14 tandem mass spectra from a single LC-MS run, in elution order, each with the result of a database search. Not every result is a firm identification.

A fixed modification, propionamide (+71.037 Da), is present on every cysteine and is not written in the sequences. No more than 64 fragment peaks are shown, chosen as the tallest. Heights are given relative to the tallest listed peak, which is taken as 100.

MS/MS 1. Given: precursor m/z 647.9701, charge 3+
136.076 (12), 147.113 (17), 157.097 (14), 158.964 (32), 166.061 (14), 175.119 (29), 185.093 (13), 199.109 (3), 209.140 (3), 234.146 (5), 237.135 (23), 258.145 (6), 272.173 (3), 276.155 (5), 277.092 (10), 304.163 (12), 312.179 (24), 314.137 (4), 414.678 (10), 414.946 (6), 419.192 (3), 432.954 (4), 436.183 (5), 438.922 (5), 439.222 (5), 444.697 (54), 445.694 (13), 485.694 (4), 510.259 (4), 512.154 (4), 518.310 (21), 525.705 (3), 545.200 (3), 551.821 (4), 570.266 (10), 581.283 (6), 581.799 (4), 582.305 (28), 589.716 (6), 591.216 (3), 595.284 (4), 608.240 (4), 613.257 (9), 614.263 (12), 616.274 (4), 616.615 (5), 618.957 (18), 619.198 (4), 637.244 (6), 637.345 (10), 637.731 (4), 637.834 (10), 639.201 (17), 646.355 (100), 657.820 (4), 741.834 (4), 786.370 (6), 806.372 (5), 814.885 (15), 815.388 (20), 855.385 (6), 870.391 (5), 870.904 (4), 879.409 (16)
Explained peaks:
immonium Y	136.076
y1	147.113
a2	157.097
b2	185.093
y2-H2O	258.145
y2	276.155
b3	314.137
y3	439.222
y4	510.259
y16+++	618.957
y11++	657.820
y13++	786.370
y14-NH3++	806.372
y14++	814.885
y14++ 13C	815.388
y15-H2O++	870.391
y15-NH3++	870.904
y15++	879.409
Suggested sequence: SPEGEQEDRPGLHAYEK 0.99
Monoisotopic mass: 1940.8864 Da
Precursor mass error: +1.0 ppm
Bonds covered: 9 of 16
Organism: Homo sapiens
Residues whose order the peaks leave open: E5-Q6, E7-H13

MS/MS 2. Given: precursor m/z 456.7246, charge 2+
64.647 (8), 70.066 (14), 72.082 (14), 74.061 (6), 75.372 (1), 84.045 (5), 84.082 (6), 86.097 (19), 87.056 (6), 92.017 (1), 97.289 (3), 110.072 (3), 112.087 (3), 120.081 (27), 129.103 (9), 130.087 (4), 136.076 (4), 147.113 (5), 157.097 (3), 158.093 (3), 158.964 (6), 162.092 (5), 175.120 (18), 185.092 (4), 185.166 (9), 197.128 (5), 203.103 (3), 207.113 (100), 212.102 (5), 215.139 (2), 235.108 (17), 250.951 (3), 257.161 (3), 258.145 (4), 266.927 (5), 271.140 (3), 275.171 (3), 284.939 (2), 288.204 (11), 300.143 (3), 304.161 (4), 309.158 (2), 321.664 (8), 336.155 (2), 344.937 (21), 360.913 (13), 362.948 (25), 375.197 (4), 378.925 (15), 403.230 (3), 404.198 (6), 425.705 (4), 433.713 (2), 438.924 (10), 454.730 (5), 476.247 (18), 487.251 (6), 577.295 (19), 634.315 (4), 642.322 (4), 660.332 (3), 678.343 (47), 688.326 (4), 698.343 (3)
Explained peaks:
immonium V	72.082
immonium T	74.061
immonium E-H2O	84.045
immonium R-NH3	112.087
immonium Y	136.076
y1-NH3	158.093
y1	175.120
a2	207.113
b2	235.108
y2	304.161
b3	336.155
y7++	375.197
y5	577.295
y6-H2O	660.332
y6	678.343
Suggested sequence: YATSVSER 0.65

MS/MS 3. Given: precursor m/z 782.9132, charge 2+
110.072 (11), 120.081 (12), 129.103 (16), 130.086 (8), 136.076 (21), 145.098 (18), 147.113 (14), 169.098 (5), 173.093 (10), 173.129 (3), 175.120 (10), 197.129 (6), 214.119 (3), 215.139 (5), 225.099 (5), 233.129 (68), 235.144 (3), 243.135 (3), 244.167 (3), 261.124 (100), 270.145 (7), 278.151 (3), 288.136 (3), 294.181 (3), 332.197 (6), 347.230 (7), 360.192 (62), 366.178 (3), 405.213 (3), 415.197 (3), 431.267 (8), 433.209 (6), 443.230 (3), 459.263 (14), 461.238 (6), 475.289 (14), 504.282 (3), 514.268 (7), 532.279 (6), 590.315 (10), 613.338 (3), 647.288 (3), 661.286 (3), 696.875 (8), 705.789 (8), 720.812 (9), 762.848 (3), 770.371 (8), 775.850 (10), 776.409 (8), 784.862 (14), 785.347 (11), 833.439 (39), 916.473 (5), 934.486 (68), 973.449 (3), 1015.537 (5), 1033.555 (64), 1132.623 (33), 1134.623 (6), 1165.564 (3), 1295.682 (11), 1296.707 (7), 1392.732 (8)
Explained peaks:
y1-H2O	129.103
y1-NH3	130.086
immonium Y	136.076
a2	145.098
y1	147.113
int. AP	169.098
b2	173.093
int. PY-CO	233.129
int. PY	261.124
b3	270.145
y3	347.230
int. PYV	360.192
a4	405.213
b4-H2O	415.197
b4	433.209
int. PYVV	459.263
y4	475.289
a5	504.282
b5-H2O	514.268
b5	532.279
y5	590.315
b6-H2O	613.338
y13++	696.875
y7	776.409
y8	833.439
y9-H2O	916.473
y9	934.486
y10-H2O	1015.537
y10	1033.555
y11	1132.623
y12	1295.682
y13	1392.732
Suggested sequence: TAPYVVTGSVDQTVK 0.99
Monoisotopic mass: 1563.8144 Da
Precursor mass error: -1.7 ppm
Bonds covered: 11 of 14
Organism: Homo sapiens
Residues whose order the peaks leave open: T1-A2, S9-V10, T13-V14

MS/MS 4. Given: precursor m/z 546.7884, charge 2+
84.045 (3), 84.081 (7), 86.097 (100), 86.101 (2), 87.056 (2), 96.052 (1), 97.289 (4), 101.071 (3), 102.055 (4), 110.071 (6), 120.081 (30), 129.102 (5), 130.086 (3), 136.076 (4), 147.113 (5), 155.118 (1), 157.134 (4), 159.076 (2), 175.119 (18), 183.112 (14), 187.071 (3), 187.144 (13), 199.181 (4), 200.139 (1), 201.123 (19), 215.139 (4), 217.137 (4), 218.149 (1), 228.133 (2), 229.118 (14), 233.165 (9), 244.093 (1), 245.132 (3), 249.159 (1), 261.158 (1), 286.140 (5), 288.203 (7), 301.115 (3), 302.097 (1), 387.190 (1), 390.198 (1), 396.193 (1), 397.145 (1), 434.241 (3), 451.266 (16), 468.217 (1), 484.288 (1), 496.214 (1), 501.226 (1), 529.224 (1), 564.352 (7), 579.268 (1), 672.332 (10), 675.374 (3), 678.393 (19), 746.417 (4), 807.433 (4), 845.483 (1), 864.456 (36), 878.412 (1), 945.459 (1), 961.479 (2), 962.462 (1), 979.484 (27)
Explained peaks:
immonium E-H2O	84.045
immonium L/I	86.097
immonium N	87.056
immonium E	102.055
immonium Y	136.076
int. GE-CO	159.076
y1	175.119
int. GE	187.071
int. NI-CO	200.139
a2	201.123
int. NI	228.133
b2	229.118
int. EN	244.093
b3	286.140
y2	288.203
int. GEN	301.115
int. DGE	302.097
y3-NH3	434.241
y3	451.266
a5	501.226
b5	529.224
y4	564.352
y5	678.393
y6	807.433
y7	864.456
y8-H2O	961.479
y8-NH3	962.462
y8	979.484
Suggested sequence: LDGENIYIR 0.99
Monoisotopic mass: 1091.5611 Da
Precursor mass error: +1.0 ppm
Bonds covered: 8 of 8
Organism: Homo sapiens
Residues whose order the peaks leave open: none

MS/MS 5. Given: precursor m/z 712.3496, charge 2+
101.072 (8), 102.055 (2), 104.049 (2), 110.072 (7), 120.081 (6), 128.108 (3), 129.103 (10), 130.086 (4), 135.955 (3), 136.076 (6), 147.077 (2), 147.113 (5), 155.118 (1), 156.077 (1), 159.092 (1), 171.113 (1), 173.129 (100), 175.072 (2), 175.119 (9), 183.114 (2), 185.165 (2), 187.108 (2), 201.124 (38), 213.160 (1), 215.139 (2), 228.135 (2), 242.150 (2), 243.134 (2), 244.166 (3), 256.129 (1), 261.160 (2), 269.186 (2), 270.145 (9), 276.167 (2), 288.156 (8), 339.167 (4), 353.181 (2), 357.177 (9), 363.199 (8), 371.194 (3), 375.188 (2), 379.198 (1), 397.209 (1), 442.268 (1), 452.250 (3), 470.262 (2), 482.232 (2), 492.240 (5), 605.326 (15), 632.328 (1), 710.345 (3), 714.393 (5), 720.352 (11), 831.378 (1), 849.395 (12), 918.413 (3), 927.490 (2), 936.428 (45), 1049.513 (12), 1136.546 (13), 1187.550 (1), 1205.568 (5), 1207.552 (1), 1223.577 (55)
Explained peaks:
immonium E	102.055
int. SS-CO	147.077
a2	173.129
int. SS	175.072
y1	175.119
b2-H2O	183.114
int. VS	187.108
b2	201.124
int. LE-CO	215.139
int. LE	243.134
b3-H2O	270.145
y2	276.167
b3	288.156
b4-H2O	357.177
y3	363.199
b4	375.188
b5-H2O	470.262
y4	492.240
y5	605.326
y6	720.352
y7-H2O	831.378
y7	849.395
y8-H2O	918.413
y8	936.428
y9	1049.513
y10	1136.546
y11-H2O	1205.568
y11	1223.577
Suggested sequence: TVSSLSEDLESTR 0.99
Monoisotopic mass: 1422.6838 Da
Precursor mass error: +0.6 ppm
Bonds covered: 11 of 12
Organism: Homo sapiens
Residues whose order the peaks leave open: T1-V2

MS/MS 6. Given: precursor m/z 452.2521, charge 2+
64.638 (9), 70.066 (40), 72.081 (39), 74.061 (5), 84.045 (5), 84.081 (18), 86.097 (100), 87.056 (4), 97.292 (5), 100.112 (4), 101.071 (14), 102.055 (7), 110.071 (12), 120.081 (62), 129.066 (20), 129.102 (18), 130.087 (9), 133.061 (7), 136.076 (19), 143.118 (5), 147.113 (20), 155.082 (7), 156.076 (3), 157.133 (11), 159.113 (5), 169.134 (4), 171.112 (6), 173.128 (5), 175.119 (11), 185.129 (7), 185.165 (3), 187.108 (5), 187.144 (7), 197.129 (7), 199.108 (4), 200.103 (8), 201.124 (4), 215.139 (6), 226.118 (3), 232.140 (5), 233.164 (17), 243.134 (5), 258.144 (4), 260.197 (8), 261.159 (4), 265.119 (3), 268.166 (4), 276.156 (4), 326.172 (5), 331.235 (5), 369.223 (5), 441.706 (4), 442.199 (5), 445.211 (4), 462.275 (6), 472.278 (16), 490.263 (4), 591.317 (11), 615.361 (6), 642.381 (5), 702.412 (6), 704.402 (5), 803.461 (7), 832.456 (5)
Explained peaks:
immonium E-H2O	84.045
immonium K-NH3	84.081
immonium L/I	86.097
a2	101.071
immonium E	102.055
b2	129.066
y1-H2O	129.102
y1-NH3	130.087
y1	147.113
b3	200.103
y2	260.197
y3	331.235
int. ALEM	445.211
y4	462.275
y5	591.317
y6	704.402
y8	832.456
Suggested sequence: AGALEMALK 0.99
Monoisotopic mass: 902.4895 Da
Precursor mass error: +0.1 ppm
Bonds covered: 8 of 8
Organism: Homo sapiens
Residues whose order the peaks leave open: none

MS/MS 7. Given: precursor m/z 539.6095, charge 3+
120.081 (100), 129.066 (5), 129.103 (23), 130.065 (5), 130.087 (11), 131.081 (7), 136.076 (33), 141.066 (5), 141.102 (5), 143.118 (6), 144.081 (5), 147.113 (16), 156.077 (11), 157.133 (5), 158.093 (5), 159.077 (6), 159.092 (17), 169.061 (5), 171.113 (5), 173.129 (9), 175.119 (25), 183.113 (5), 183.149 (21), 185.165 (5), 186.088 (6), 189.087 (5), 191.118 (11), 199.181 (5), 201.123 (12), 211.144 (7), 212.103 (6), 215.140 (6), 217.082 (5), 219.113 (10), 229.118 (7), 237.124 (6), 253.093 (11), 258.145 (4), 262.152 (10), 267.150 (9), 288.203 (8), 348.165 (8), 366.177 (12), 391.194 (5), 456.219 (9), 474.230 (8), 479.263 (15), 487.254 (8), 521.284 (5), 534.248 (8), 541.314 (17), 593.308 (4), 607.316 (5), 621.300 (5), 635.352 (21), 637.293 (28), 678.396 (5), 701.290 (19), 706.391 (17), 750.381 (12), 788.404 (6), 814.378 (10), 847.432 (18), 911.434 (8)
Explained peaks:
immonium Y	136.076
y1-NH3	158.093
y1	175.119
b2	253.093
y2	262.152
b3-H2O	348.165
b3	366.177
y3	391.194
y7++	456.219
y4-CH4SO	474.230
b4	479.263
b6	635.352
y5-CH4SO	637.293
a7	678.396
y5	701.290
b7	706.391
y6-CH4SO	750.381
y6	814.378
y7-CH4SO	847.432
y7	911.434
Suggested sequence: HDLLVGAPLYM[Oxidation]ESR 0.99
Monoisotopic mass: 1615.8028 Da
Precursor mass error: +2.4 ppm
Bonds covered: 10 of 13
Organism: Homo sapiens
Residues whose order the peaks leave open: H1-D2, V5-G6, Y10-M11

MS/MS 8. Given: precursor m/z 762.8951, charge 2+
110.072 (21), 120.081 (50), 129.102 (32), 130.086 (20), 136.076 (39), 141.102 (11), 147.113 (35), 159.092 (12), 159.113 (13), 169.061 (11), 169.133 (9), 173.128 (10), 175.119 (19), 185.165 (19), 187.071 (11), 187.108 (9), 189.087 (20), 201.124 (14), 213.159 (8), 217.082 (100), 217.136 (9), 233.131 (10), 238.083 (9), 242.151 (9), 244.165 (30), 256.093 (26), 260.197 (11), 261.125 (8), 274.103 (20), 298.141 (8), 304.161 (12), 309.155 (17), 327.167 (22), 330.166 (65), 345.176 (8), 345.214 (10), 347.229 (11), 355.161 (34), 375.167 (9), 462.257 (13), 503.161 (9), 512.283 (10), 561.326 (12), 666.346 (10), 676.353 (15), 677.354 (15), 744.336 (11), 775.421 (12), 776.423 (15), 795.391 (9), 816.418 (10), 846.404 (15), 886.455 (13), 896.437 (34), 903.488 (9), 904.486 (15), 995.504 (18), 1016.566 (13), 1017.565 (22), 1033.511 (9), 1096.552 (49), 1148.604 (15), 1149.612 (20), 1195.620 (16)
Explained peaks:
immonium F	120.081
y1-H2O	129.102
y1-NH3	130.086
y1	147.113
a2	189.087
b2	217.082
y2	244.165
b3	330.166
y3	345.214
y6	666.346
y7	795.391
y8	896.437
y9	995.504
y10	1096.552
y11	1195.620
Suggested sequence: SELVTVTESFSTPK 0.99
Monoisotopic mass: 1523.7719 Da
Precursor mass error: +2.5 ppm
Bonds covered: 10 of 13
Organism: Homo sapiens
Residues whose order the peaks leave open: S1-E2, S9-S11

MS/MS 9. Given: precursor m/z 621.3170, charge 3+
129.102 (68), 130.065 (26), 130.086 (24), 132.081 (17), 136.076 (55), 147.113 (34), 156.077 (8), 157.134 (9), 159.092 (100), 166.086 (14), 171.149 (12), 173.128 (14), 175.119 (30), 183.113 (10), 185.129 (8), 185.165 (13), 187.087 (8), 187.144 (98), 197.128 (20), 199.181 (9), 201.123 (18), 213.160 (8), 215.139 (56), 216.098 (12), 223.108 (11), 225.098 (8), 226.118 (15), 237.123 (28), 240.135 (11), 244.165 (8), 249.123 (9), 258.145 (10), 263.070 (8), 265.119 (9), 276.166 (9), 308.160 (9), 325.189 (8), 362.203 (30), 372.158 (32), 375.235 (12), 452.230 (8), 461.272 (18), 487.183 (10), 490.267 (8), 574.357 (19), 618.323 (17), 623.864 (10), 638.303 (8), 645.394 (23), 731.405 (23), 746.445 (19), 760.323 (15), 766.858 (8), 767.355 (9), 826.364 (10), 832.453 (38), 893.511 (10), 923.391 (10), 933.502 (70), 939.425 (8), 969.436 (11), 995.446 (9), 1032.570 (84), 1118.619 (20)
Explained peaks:
y1-H2O	129.102
y1-NH3	130.086
y1	147.113
a2	197.128
y2-NH3	258.145
b3-CH4SO	308.160
y3	362.203
b3	372.158
y4	461.272
b4	487.183
y5	574.357
y11++	623.864
y6	645.394
y7	746.445
y8	893.511
b8	969.436
y10	1118.619
Suggested sequence: [Gln->pyro-Glu]-QLM[Oxidation]DEKPQFTALVSQK 0.99
Monoisotopic mass: 1860.9292 Da
Precursor mass error: +0.0 ppm
Bonds covered: 11 of 15
Organism: Homo sapiens
Residues whose order the peaks leave open: Q1-M3, P7-Q8, S14-Q15

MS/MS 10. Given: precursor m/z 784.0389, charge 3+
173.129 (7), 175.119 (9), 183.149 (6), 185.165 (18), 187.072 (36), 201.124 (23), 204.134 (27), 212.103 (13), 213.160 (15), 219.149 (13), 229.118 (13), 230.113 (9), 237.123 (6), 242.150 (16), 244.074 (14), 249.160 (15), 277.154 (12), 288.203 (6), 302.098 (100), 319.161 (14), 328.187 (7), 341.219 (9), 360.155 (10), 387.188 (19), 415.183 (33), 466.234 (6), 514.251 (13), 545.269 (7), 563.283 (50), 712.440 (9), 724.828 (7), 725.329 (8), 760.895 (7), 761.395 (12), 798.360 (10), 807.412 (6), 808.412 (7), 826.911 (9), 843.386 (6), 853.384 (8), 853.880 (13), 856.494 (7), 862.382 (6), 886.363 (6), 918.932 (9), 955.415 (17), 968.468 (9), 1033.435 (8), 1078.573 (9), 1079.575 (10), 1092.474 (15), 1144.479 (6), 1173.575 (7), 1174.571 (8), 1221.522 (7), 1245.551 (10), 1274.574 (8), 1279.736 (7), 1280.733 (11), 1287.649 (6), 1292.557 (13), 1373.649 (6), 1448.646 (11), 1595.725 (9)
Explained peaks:
int. IV-CO	185.165
b2	187.072
int. DI-CO	201.124
y2	204.134
int. IV	213.160
int. DI	229.118
int. IQ	242.150
b3	302.098
y3	319.161
int. DIV	328.187
int. VIQ	341.219
int. PFD	360.155
a4	387.188
b4	415.183
y4	466.234
b5	514.251
y5-H2O	545.269
y5	563.283
y14++	724.828
y14++ 13C	725.329
y15++	798.360
y16-H2O++	853.384
y16-NH3++	853.880
y16++	862.382
y17++	918.932
y9	955.415
y18++	968.468
y10	1092.474
y11	1221.522
y12	1292.557
y14	1448.646
y15	1595.725
Suggested sequence: DADIVIQFGVAEHGDGYPFDGK 0.99
Monoisotopic mass: 2349.0913 Da
Precursor mass error: +1.5 ppm
Bonds covered: 15 of 21
Organism: Homo sapiens
Residues whose order the peaks leave open: D1-A2, G9-V10, G14-Y17, G21-K22

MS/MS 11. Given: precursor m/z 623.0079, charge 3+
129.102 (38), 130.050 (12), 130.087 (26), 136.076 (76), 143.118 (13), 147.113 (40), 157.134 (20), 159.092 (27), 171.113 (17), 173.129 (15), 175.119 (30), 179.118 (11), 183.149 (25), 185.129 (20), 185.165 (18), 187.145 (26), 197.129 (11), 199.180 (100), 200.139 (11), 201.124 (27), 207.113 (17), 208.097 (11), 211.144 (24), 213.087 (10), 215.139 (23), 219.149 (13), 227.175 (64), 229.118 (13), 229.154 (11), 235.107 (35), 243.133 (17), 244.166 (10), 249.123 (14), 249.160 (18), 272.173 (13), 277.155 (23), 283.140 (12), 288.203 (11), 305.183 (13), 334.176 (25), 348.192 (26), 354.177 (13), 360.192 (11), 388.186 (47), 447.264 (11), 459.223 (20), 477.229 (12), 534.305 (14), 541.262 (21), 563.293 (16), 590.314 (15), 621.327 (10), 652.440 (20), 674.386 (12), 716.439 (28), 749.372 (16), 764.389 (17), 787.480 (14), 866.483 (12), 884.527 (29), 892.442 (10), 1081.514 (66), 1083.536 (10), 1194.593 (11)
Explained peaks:
y1-H2O	129.102
y1-NH3	130.087
immonium Y	136.076
y1	147.113
immonium W	159.092
a2	199.180
b2	227.175
int. IGY	334.176
y13++	764.389
Suggested sequence: LLIGYENGTVVFWDLK 0.55

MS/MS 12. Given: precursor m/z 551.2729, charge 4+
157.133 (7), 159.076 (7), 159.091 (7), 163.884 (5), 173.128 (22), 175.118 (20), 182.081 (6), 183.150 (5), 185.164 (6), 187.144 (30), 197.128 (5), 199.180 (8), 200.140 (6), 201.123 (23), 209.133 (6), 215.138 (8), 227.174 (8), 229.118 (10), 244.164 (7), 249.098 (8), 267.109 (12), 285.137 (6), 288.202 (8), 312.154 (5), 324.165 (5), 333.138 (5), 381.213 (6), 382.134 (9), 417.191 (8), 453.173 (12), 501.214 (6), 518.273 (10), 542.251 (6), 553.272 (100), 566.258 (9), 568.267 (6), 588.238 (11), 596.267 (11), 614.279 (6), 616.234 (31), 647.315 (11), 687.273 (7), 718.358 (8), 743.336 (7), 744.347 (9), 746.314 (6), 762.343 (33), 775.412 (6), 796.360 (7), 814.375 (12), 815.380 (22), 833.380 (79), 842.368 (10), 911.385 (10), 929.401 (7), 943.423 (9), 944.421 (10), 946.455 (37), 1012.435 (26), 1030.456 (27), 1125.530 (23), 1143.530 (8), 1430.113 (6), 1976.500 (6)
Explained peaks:
a2	187.144
b2-H2O	197.128
y2-H2O	200.140
y2-NH3	201.123
b2	215.138
b3-H2O	312.154
y5++	324.165
y3	381.213
int. DEH	382.134
y7++	417.191
int. ADEH	453.173
y4	518.273
y5	647.315
y6	762.343
y7	833.380
y8	946.455
b10-H2O	1125.530
b10	1143.530
Suggested sequence: ITDLEHFAESLIADEHYAK 0.90
Monoisotopic mass: 2201.0641 Da
Precursor mass error: -0.7 ppm
Bonds covered: 8 of 18
Organism: Homo sapiens
Residues whose order the peaks leave open: I1-T2, D3-S10, Y17-K19

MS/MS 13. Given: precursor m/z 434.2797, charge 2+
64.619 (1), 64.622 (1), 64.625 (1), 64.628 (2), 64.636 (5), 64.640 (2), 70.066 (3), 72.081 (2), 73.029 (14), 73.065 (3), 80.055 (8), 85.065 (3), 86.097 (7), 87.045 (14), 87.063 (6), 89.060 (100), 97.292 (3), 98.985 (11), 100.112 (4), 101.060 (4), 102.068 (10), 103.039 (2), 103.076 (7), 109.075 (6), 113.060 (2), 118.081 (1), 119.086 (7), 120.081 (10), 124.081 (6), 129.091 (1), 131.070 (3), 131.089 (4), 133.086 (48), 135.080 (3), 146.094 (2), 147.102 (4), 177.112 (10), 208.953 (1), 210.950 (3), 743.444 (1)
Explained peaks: none made
Suggested sequence: unidentified

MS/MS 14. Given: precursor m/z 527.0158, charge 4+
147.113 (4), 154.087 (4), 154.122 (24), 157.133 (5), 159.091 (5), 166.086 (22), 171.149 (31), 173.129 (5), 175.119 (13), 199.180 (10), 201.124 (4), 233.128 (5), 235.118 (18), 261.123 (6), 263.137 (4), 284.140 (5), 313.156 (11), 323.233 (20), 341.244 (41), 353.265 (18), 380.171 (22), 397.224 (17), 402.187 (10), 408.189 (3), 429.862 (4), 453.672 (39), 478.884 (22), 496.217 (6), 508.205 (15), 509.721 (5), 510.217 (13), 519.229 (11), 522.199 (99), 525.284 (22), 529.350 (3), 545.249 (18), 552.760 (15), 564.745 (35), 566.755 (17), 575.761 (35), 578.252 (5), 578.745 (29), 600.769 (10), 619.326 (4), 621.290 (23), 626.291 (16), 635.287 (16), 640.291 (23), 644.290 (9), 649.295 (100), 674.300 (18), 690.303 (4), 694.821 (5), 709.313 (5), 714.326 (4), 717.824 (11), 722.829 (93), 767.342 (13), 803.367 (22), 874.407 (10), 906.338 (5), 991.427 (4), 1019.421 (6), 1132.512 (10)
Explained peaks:
y1	175.119
b8++	453.672
b9++	510.217
y4	529.350
b10++	566.755
b8	906.338
a9	991.427
b9	1019.421
b10	1132.512
Suggested sequence: [Acetyl]-MSEESDGKLIEDSLIQLR 0.90
Monoisotopic mass: 2104.0358 Da
Precursor mass error: -0.8 ppm
Bonds covered: 5 of 17
Organism: Homo sapiens
Residues whose order the peaks leave open: M1-K8, E11-L14, I15-L17

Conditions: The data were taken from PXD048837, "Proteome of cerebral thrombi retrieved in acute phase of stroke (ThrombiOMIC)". Species: Homo sapiens. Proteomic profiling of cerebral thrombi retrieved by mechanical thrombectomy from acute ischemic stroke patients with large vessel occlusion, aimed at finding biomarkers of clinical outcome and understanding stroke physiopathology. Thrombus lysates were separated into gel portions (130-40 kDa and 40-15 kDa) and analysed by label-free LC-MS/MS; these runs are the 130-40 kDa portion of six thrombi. Proteins were subjected to digestion with trypsin. Instrument: Q Exactive, HCD.